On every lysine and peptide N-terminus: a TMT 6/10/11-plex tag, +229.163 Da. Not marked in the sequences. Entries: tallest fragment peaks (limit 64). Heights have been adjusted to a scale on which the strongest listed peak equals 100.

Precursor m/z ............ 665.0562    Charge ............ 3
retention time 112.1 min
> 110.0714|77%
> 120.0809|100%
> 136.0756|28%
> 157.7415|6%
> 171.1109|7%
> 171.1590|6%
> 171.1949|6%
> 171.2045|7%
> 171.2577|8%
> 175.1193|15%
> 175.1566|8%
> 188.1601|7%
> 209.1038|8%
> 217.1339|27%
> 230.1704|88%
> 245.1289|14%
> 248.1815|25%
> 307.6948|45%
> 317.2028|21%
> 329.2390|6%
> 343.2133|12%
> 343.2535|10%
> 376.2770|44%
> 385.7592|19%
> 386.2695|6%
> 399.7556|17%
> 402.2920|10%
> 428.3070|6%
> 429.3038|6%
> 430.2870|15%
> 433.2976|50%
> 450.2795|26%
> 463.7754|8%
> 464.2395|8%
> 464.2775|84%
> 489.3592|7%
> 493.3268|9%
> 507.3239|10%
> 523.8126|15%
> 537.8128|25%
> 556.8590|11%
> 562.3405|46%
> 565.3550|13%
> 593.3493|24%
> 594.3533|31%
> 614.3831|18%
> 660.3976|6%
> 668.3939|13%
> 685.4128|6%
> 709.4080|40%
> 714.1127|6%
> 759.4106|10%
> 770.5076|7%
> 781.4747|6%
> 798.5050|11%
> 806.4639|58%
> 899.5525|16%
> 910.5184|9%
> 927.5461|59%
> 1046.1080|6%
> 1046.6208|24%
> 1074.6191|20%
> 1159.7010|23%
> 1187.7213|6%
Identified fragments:
376.2770: y1 +K
433.2976: y2 +G
562.3405: y3 +E
709.4080: y4 +F
806.4639: y5 +P
386.2695: b1 +R
614.3831: b3 +ID
307.6948: b3++
343.2133: b4++ +A
798.5050: b5 +L
399.7556: b5++
927.5461: b6 +E
464.2775: b6++
1074.6191: b7 +F
537.8128: b7++
594.3533: b8++ +L
668.3939: b4-NH3
781.4747: b5-NH3
910.5184: b6-NH3
770.5076: a5
899.5525: a6
1046.6208: a7
217.1339: int PF-CO
245.1289: int PF
120.0809: F immonium
230.1704: tag ion
Candidate: RIDALEFLPFEGK, probability 0.99
Formula: C88[13C]8H151N19[15N]2O24; Bonds covered: 11 of 12; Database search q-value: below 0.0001; Protein: tRNA (guanine(10)-N(2))-methyltransferase TRMT11 (TRMT11, Q7Z4G4); Neutral mass: 1992.147 Da

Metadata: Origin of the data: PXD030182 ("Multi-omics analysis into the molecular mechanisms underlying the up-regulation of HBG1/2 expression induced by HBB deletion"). Sample organism: Homo sapiens. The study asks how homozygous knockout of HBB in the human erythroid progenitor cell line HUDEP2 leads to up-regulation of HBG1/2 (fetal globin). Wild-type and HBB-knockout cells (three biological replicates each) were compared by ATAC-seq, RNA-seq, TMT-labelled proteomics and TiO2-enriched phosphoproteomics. FASP trypsin digestion, 6-plex TMT labelling, HPLC peptide fractionation, TiO2 phosphopeptide enrichment; nano-LC (EASY-nLC 1000) C18 gradient with formic acid/acetonitrile, Orbitrap Exploris 480, DDA top-15 HCD. Sample details: strain: HUDEP2; material: cells; mixed conditions: wild type and HBB knockout. Digestion of the proteins employed trypsin. Fragmentation | HCD.